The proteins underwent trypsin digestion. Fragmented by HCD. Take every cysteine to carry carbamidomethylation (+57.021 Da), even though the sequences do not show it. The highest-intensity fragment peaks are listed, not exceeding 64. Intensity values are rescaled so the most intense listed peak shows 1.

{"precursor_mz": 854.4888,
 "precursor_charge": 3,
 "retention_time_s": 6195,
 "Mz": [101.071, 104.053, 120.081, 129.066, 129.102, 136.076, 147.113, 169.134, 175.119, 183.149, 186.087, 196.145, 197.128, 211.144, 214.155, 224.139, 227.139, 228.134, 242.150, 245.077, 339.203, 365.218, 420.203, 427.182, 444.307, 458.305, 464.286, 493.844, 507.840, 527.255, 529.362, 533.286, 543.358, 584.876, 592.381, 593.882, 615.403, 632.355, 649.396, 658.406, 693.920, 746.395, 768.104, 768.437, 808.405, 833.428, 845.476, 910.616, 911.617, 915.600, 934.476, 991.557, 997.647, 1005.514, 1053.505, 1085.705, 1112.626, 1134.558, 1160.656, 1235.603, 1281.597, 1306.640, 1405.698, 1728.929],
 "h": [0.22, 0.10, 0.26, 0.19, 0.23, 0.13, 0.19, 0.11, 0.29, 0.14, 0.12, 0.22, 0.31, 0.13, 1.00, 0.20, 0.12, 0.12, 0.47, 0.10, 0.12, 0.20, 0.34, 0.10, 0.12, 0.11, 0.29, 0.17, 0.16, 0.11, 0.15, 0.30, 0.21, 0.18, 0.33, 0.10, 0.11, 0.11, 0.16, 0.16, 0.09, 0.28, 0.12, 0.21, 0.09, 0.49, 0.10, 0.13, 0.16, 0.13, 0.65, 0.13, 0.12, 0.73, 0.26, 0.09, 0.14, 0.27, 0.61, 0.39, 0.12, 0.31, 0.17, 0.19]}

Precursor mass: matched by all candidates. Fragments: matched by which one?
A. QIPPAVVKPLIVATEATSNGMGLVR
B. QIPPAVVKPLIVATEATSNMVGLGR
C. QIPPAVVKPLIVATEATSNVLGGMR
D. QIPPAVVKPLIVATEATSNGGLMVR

Option: C; peptide: QIPPAVVKPLIVATEATSNVLGGMR.

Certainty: 0.99
Annotated peaks: 101.07 (a1), 104.05 (imm. M), 175.12 (y1), 183.15 (int(IP-CO)), 211.14 (int(IP)), 214.16 (a2), 224.14 (b2-H2O), 228.13 (int(LGG)), 242.15 (b2), 339.20 (b3), 365.22 (int(PPAV)), 420.20 (y4), 464.29 (int(PPAVV)), 533.29 (y5), 592.38 (int(PPAVVK)), 632.36 (y6), 746.40 (y7), 833.43 (y8), 934.48 (y9), 1005.51 (y10), 1134.56 (y11), 1160.66 (y23²⁺), 1235.60 (y12), 1306.64 (y13), 1405.70 (y14), 1728.93 (y17)